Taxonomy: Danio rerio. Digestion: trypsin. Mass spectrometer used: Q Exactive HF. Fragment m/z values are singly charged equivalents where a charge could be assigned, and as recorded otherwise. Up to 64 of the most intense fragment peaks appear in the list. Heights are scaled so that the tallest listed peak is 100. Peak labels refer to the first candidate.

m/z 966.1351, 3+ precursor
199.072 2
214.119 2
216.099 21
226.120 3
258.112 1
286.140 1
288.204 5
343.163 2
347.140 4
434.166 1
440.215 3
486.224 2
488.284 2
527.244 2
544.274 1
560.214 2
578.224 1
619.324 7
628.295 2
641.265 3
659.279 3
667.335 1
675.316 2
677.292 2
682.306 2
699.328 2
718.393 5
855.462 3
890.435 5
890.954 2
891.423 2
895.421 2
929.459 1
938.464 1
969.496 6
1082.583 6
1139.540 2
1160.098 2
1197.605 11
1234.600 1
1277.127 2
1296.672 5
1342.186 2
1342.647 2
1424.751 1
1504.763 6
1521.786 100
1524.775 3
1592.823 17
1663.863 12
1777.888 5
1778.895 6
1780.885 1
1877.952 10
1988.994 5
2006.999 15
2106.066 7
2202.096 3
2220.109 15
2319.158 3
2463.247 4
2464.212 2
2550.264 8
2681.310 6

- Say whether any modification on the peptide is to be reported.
  No.

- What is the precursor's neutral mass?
  Result 2895.383 Da; calc: (m/z − 1.00728) × 3.

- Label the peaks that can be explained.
  288.204 -> y2 +IR | 488.284 -> y4 +AE | 619.324 -> y5 +M | 718.393 -> y6 +V | 969.496 -> y8 +NH | 1082.583 -> y9 +L | 1197.605 -> y10 +D | 1296.672 -> y11 +V | 1521.786 -> y13 +PQ | 1592.823 -> y14 +A | 1663.863 -> y15 +A | 1778.895 -> y16 +D | 1877.952 -> y17 +V | 2006.999 -> y18 +E | 2106.066 -> y19 +V | 2220.109 -> y20 +N | 2319.158 -> y21 +V | 1160.098 -> y21++ | 2463.247 -> y23 +GS | 2550.264 -> y24 +S | 2681.310 -> y25 +M | 216.099 -> b2 +SQ | 347.140 -> b3 +M | 434.166 -> b4 +S | 578.224 -> b6 +GS | 677.292 -> b7 +V | 1139.540 -> b22++ | 1504.763 -> y13-NH3 | 1988.994 -> y18-H2O | 2202.096 -> y20-H2O | 199.072 -> b2-NH3 | 560.214 -> b6-H2O | 659.279 -> b7-H2O | 214.119 -> VN internal | 226.120 -> PQ internal | 286.140 -> VDA internal | 343.163 -> NVE internal | 440.215 -> PQVD internal

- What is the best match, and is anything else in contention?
  SQMSGSVNVEVDAAPQVDLNHVMAEIR
How sure: very high

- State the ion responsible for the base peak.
  m/z 1521.786 is identified as y13, representing the last 13 residues (PQVDLNHVMAEIR), charge 1+.